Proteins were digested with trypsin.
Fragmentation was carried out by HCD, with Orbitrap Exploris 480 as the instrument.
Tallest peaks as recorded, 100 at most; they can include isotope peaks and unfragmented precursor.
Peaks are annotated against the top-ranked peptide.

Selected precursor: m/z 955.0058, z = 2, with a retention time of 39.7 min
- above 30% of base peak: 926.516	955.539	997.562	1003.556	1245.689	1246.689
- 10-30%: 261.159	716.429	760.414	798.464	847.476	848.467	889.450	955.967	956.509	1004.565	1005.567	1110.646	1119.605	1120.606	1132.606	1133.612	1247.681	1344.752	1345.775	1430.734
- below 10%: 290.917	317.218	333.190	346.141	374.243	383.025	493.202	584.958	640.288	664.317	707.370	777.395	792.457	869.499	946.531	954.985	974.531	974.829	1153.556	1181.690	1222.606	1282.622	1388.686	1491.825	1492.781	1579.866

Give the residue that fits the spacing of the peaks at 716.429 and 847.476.
The gap is 131.047, which matches methionine (M), residue mass 131.040.

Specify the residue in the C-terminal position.
Lysine [K].

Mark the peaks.
y_3+ +VAK at 317.218, y_7+ at 716.429, y_8+ +M at 847.476, y_9+ +V at 946.531, y_10+ +G at 1003.556, y_11+ +E at 1132.606, y_12+ +L at 1245.689, y_13+ +V at 1344.752, y_14+ +F at 1491.825, b_6+ at 664.317, b_7+ +L at 777.395, y_10+ iso1 at 1004.565, y_10+ iso2 at 1005.567, y_11+ iso1 at 1133.612, y_12+ iso1 at 1246.689

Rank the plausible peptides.
AQMSFVLEGVMSQALVAK 90%

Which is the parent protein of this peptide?
PilT (pilT, Q6LE25), residues 255 to 272 (shared; other genes: 2).

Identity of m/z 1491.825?
m/z 1491.825: y_14+, the last 14 residues (FVLEGVMSQALVAK), charge 1+.

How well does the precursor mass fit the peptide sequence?
Error +6.4 ppm vs. calculated m/z 954.9997.